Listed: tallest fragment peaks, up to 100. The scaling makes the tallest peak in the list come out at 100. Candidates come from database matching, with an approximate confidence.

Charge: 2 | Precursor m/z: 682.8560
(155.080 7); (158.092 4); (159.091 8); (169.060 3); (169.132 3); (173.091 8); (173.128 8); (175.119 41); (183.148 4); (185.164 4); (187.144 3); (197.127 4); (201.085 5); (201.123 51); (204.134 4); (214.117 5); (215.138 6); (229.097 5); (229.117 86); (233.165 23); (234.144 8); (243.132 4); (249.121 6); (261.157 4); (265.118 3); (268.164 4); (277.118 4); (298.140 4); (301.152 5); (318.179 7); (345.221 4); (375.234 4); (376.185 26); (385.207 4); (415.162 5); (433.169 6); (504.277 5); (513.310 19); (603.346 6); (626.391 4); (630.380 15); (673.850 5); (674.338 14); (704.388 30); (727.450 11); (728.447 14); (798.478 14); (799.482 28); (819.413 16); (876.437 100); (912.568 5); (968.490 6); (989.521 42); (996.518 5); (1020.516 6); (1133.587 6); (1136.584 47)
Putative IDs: {"VEFLGDTVESIR": "confident"}
Molecular formula: C60H97N15O21 | Monoisotopic mass: 1363.6983 Da | Error: -0.7 ppm | Matched intensity: 67% | Bond coverage: 9 of 11 | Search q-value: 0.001 | Order taken from the database: V1-E2, S10-I11
Fragment annotation: y1-NH3 at 158.092, y1 at 175.119, a2 at 201.123, b2 at 229.117, internal FL-CO at 233.165, internal EF-CO at 249.121, internal FL at 261.157, internal EF at 277.118, internal FLG at 318.179, y3 at 375.234, b3 at 376.185, y4 at 504.277, y5 at 603.346, precursor-H2O++ at 673.850, precursor-NH3++ at 674.338, y6 at 704.388, y7 at 819.413, y8 at 876.437, y9 at 989.521, y10 at 1136.584

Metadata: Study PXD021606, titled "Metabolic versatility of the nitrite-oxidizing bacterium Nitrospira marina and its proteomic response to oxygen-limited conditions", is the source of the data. Species: Nitrospira marina Nb-295. The sample: strain: Nb-295; material: cells. The proteins were cleaved with trypsin. Data were collected on Q Exactive.